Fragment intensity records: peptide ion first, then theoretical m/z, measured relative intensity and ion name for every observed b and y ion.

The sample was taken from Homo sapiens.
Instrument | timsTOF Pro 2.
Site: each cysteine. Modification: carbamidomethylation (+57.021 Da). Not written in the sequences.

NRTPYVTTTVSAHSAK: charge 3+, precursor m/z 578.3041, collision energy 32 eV
271.1513	34	b2
305.1819	38	y3
366.1954	25	b6^2
372.1990	36	b3
400.7167	28	y8^2
416.7192	31	b7^2
442.2408	24	y4
451.2405	43	y9^2
501.7644	7	y10^2
513.2780	21	y5
517.7669	44	b9^2
551.2986	38	y11^2
567.3011	20	b10^2
600.3100	46	y6
632.3151	100	b5
681.3566	12	y13^2
699.3784	27	y7
731.3835	47	b6
731.8804	25	y14^2
793.8997	31	b15^2
800.4261	57	y8
832.4312	31	b7
901.4738	28	y9
933.4789	16	b8
1002.5214	26	y10
1034.5265	10	b9
1101.5898	26	y11

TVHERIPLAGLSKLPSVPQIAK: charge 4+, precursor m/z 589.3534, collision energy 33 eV
312.1666	100	b5^2
420.2529	67	y8^2
459.2926	46	y4
473.7771	87	b8^2
476.7949	43	y9^2
537.8063	69	b10^2
556.3453	67	y5
655.4138	59	y6
736.4100	40	b6
742.4457	59	y7
809.9982	57	y16^2
833.4628	54	b7
839.4985	27	y8
900.0305	63	b17^2
1009.1121	24	y19^2
1012.5862	68	b19^2
1017.5840	20	b9
1074.6055	11	b10
1077.6415	38	y20^2
1187.6896	27	b11
1274.7216	23	b12

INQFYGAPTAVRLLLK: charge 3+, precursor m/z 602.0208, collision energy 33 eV
228.1343	59	b2
260.1969	55	y2
356.1928	11	b3
373.2809	66	y3
486.3650	49	y4
505.8397	100	y9^2
541.3582	14	y10^2
569.8690	61	y11^2
642.4661	49	y5
651.4006	69	y12^2
724.9348	79	y13^2
741.5345	27	y6
788.9641	56	y14^2
812.5717	30	y7
829.4749	27	b15^2
845.9856	64	y15^2
913.6193	24	y8
1010.6721	33	y9
1063.5208	48	b10
1081.7092	46	y10
1138.7307	28	y11
1301.7939	33	y12

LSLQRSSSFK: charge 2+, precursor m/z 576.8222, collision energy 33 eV
294.1812	67	y2
381.2133	100	y3
468.2453	55	y4
555.2773	22	y5
598.3671	31	b5
685.3992	25	b6
711.3784	64	y6
772.4312	43	b7
839.4370	42	y7
859.4632	46	b8
952.5211	47	y8
1006.5316	89	b9
1039.5531	46	y9

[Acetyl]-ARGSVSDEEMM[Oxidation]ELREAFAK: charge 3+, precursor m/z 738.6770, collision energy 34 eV
365.2183	57	y3
414.2096	99	b4
436.2554	63	y4
513.2780	75	b5
552.7349	45	b10^2
600.3100	46	b6
621.3045	97	y10^2
715.3369	68	b7
721.3992	44	y6
750.3471	100	y12^2
825.3665	73	b14^2
844.3795	14	b8
889.8878	90	b15^2
925.4064	80	b16^2
963.5258	29	y8
972.9375	52	y17^2
973.4221	51	b9
998.9406	90	b17^2
1034.4591	73	b18^2
1104.4626	44	b10
1110.5612	42	y9
1241.6017	61	y10

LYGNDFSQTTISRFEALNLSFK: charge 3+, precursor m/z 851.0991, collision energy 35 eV
277.1547	43	b2
294.1812	43	y2
448.2191	40	b4
563.2460	63	b5
612.8404	56	y10^2
710.3144	20	b6
763.4223	100	y13^2
813.9461	39	y14^2
921.4915	33	y16^2
921.5040	42	y8
925.4050	59	b8
995.0256	59	y17^2
1052.5391	76	y18^2
1109.5605	47	y19^2
1138.0713	12	y20^2
1219.6030	66	y21^2

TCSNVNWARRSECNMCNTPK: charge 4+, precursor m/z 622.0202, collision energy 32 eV
244.1656	69	y2
262.0856	80	b2
459.2562	94	y4
463.1606	45	b4
619.2868	41	y5
623.2989	100	b10^2
731.3362	95	b12^2
750.3273	39	y6
933.8932	49	b15^2
1024.4009	54	y8
1070.9301	42	b17^2
1153.4435	72	y9

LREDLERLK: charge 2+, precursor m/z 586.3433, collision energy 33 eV
260.1969	92	y2
270.1924	86	b2
399.2350	7	b3
514.2620	94	b4
545.3406	44	y4
658.4246	70	y5
756.3887	68	b6
773.4516	45	y6
902.4942	39	y7
912.4897	100	b7
1058.5953	56	y8

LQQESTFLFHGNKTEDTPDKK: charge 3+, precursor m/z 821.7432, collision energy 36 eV
242.1499	29	b2
370.2085	12	b3
499.2511	15	b4
588.2988	3	y10^2
588.3351	18	y5
616.8095	17	y11^2
685.3389	27	y12^2
703.3621	23	y6
765.8886	27	b13^2
815.4152	31	y14^2
816.4125	22	b14^2
939.4733	32	y16^2
947.4833	10	b8
982.9893	41	y17^2
1047.5105	54	y18^2
1095.0109	43	b19^2
1111.5398	100	y19^2
1232.6117	6	y11

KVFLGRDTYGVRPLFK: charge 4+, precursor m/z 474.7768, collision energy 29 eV
294.1812	71	y2
375.2391	21	b3
459.2638	43	b8^2
490.2898	46	y8^2
504.3181	63	y4
660.4191	67	y5
676.3777	100	y11^2
701.4457	42	b6
704.8884	81	y12^2
759.4875	61	y6
761.4305	62	y13^2
816.5090	97	y7
834.9647	86	y14^2
884.4988	65	y15^2
979.5724	78	y8